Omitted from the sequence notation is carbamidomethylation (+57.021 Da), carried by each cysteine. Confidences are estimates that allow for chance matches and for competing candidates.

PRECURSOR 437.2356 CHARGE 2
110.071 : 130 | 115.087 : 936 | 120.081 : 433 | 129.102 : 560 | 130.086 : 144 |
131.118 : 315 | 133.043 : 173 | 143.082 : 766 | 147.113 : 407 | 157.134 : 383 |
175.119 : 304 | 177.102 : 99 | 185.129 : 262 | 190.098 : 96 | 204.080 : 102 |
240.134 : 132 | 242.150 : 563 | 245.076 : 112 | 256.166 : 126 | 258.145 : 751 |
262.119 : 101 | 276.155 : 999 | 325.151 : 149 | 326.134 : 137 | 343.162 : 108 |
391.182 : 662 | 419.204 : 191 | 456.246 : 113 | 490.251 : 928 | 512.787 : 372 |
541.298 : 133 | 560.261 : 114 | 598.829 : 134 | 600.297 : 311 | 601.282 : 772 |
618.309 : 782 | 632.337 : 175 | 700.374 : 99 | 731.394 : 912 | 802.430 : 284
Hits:
- AALQVDEK (very strong)
PTMs: none | Error: -4.2 ppm | Share of listed intensity explained: 76% | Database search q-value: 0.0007
Labelled peaks:
115.087,a2
129.102,y1-H2O
130.086,y1-NH3
143.082,b2
147.113,y1
157.134,int AL-CO
185.129,int AL
242.150,int LQ
245.076,int DE
256.166,b3
258.145,y2-H2O
276.155,y2
343.162,int QVD
391.182,y3
456.246,int LQVD
490.251,y4
600.297,y5-H2O
601.282,y5-NH3
618.309,y5
731.394,y6
802.430,y7

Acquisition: Protease: trypsin. For these measurements the instrument was Q Exactive.